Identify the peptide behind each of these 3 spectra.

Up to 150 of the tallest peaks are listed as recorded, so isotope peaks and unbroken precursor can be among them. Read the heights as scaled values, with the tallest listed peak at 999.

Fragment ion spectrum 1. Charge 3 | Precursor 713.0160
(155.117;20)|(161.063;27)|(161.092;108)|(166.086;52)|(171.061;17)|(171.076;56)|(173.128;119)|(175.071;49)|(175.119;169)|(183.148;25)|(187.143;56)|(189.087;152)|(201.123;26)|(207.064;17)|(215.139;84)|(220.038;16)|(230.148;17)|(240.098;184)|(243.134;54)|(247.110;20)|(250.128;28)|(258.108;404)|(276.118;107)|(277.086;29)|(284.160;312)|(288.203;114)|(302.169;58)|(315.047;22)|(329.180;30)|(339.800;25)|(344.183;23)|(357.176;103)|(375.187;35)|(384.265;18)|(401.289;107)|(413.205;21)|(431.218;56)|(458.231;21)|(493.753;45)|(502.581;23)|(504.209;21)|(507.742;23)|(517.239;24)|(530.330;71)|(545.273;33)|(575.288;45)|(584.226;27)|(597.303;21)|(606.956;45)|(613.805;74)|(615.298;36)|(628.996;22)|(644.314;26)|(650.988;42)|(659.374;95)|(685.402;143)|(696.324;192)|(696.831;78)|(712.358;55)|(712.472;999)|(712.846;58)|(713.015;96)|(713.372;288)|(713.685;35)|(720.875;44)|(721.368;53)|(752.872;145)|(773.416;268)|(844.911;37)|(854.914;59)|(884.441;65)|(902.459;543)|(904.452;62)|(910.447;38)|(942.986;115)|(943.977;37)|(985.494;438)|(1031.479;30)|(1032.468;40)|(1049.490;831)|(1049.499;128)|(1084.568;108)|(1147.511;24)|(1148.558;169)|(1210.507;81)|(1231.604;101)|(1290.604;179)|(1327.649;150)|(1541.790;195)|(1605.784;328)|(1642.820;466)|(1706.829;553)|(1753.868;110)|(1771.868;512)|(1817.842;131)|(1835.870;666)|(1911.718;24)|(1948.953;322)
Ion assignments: 175.119 y1, 1290.604 y11, 696.324 y12^2, 752.872 y13^2, 1605.784 y14, 1706.829 y15, 1835.870 y16, 1948.953 y17, 189.087 b2, 302.169 b3, 431.218 b4, 1049.490 y9-NH3, 1327.649 y12-CH4SO, 720.875 y13-CH4SO^2, 1541.790 y14-CH4SO, 1642.820 y15-CH4SO, 844.911 y15-H2O^2, 1771.868 y16-CH4SO, 1817.842 y16-H2O, 171.076 b2-H2O, 284.160 b3-H2O, 413.205 b4-H2O, 615.298 b6-H2O, 161.092 a2, 713.015 parent^3, 175.071 SS internal, 187.143 TI-CO internal, 215.139 TI internal, 243.134 IE internal, 344.183 TIE internal, 696.831 y12^2 iso1
Proposed sequence: STIETTLTHSSPM(+15.99)SYGRPR (fairly confident)
Formula: C89H145N27O32S
Theoretical neutral mass: 2136.0270 Da
Protein: 12S seed storage protein CRB (CRB, P15456)
Peptide ends: one end was not made by the enzyme

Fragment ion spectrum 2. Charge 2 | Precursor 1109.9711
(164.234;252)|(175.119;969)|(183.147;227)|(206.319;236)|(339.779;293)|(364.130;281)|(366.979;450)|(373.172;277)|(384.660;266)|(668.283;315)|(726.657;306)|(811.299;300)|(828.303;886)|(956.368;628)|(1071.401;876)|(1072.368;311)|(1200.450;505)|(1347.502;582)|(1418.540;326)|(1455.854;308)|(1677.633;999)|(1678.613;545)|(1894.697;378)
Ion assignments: 175.119 y1, 668.283 y5, 828.303 y6, 956.368 y7, 1071.401 y8, 1200.450 y9, 1347.502 y10, 1418.540 y11, 1677.633 y14, 373.172 LGDS internal
Proposed sequence: VISELGDSAFEDQC(+57.02)GRC(+47.98)ER (fairly confident)
Formula: C87H139N27O37S2
Theoretical neutral mass: 2217.9267 Da

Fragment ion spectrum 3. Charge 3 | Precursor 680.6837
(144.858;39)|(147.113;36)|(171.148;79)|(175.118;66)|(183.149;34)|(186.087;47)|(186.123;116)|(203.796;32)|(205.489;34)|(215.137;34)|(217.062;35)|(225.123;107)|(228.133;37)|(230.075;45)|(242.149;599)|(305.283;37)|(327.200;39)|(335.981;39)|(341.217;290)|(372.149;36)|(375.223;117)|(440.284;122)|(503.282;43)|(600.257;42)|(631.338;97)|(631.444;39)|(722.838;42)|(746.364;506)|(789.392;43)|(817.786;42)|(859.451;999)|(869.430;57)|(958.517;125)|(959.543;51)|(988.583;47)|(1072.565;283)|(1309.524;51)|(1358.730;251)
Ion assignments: 147.113 y1, 375.223 y3, 503.282 y4, 631.338 y5, 746.364 y6, 859.451 y7, 958.517 y8, 1072.565 y9, 242.149 b2, 341.217 b3, 440.284 b4, 225.123 b2-NH3, 186.087 GQ internal, 228.133 QV internal, 230.075 ND internal, 327.200 QVV internal, 372.149 DQQ internal
Proposed sequence: IQVVNDNGQNVLDQQVQ(+0.98)K (fairly confident)
Formula: C85H142N26O32
Theoretical neutral mass: 2039.0283 Da

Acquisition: Biological source: Arabidopsis thaliana. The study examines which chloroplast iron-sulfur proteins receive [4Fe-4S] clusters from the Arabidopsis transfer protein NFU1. The sample: material: seedlings; time: 14 days; extract: anti-GFP co-immunoprecipitate. Protein cleavage by trypsin. Analysis was carried out on Q Exactive. Fragment peaks have been charge-reduced to 1+ wherever their charge could be determined.